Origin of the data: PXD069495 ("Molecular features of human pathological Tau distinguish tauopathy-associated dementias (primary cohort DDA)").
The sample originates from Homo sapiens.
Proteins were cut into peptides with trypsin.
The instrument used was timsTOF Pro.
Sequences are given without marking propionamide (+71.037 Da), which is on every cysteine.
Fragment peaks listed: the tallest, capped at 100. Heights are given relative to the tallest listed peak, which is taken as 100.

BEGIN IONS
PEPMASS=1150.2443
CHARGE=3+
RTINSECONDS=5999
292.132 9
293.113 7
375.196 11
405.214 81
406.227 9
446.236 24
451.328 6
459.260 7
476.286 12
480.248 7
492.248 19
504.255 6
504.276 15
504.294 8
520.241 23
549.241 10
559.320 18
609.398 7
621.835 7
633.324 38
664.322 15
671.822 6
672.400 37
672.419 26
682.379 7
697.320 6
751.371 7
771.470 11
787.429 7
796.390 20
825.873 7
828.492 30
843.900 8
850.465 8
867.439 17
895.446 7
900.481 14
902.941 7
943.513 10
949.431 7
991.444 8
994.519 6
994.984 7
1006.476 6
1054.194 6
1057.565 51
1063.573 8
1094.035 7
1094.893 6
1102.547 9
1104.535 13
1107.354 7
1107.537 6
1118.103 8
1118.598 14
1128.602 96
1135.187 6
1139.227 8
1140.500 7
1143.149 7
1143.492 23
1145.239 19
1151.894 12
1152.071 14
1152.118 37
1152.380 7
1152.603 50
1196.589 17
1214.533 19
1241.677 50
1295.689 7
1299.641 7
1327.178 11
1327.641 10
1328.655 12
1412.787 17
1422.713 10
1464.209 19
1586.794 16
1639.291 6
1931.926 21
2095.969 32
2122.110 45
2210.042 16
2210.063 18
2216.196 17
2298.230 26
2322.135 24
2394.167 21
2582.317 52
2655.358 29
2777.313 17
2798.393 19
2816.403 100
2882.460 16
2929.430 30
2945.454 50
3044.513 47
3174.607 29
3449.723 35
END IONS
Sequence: LYQVEYAM(+15.99)EAIGHAGTCLGILANDGVLLAAER (0.99)
Explained intensity: 57%; Bonds covered: 20 of 31; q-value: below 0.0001; Protein match: Proteasome subunit alpha type-4 (PSMA4, P25789); Measured neutral mass: 3447.711 Da
Peak labels:
| m/z | ion |
|---|---|
| 293.113 | int. EY |
| 375.196 | y3 |
| 405.214 | b3 |
| 446.236 | y4 |
| 476.286 | a4 |
| 504.276 | b4 |
| 520.241 | int. YQVE |
| 559.320 | y5 |
| 633.324 | b5 |
| 672.400 | y6 |
| 771.470 | y7 |
| 796.390 | b6 |
| 828.492 | y8 |
| 867.439 | b7 |
| 900.481 | y17++ |
| 943.513 | y9 |
| 1057.565 | y10 |
| 1104.535 | b20++ |
| 1118.103 | y22++ |
| 1118.598 | y22++ isotope |
| 1128.602 | y11 |
| 1143.492 | b9 |
| 1152.071 | b21-H2O++ |
| 1196.589 | b22++ |
| 1214.533 | b10 |
| 1241.677 | y12 |
| 1327.178 | y26++ |
| 1327.641 | b11 |
| 1328.655 | b11 isotope |
| 1464.209 | y28-H2O++ |
| 1586.794 | y30++ |
| 2122.110 | y21 |
| 2582.317 | y25 |
| 2777.313 | b26 |
| 2798.393 | y27-H2O |
| 2816.403 | y27 |
| 2945.454 | y28 |
| 3044.513 | y29 |